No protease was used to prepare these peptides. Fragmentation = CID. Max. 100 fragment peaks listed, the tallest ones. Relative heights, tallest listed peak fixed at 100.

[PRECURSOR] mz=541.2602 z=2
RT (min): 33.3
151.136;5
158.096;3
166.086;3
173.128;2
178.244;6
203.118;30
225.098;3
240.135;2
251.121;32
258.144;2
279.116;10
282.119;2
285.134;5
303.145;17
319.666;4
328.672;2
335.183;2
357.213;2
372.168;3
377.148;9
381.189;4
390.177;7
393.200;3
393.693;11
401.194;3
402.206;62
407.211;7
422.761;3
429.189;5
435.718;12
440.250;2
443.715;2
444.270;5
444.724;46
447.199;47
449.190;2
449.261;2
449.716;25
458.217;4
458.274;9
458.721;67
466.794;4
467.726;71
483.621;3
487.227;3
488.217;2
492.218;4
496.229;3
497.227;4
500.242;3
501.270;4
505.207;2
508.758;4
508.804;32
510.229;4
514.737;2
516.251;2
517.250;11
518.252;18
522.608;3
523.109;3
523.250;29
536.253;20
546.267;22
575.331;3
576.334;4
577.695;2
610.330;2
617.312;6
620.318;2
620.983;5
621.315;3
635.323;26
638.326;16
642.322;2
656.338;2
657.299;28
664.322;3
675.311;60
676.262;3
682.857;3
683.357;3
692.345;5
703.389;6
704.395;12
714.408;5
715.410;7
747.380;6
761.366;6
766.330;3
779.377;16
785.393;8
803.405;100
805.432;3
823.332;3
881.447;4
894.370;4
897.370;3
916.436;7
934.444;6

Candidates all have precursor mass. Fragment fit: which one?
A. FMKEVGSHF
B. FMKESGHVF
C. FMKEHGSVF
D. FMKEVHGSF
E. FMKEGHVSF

A, sequence FMKEVGSHF.

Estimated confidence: firm, 99%
Peak identities:
166.086,y(1)
225.098,internal SH
240.135,internal KE-H2O
251.121,a(2)
258.144,internal KE
279.116,b(2)
282.119,internal GSH
285.134,y(2)-H2O
303.145,y(2)
357.213,internal KEV
372.168,y(3)-H2O
381.189,b(7)-H2O 2+
390.177,y(3)
393.200,y(7)-H2O 2+
393.693,y(7)-NH3 2+
402.206,y(7) 2+
407.211,b(3)
429.189,y(4)-H2O
447.199,y(4)
449.716,b(8)-H2O 2+
458.721,b(8) 2+
467.726,y(8) 2+
536.253,b(4)
546.267,y(5)
617.312,b(5)-H2O
635.323,b(5)
657.299,y(6)-H2O
675.311,y(6)
692.345,b(6)
761.366,b(7)-H2O
779.377,b(7)
785.393,y(7)-H2O
803.405,y(7)
916.436,b(8)
934.444,y(8)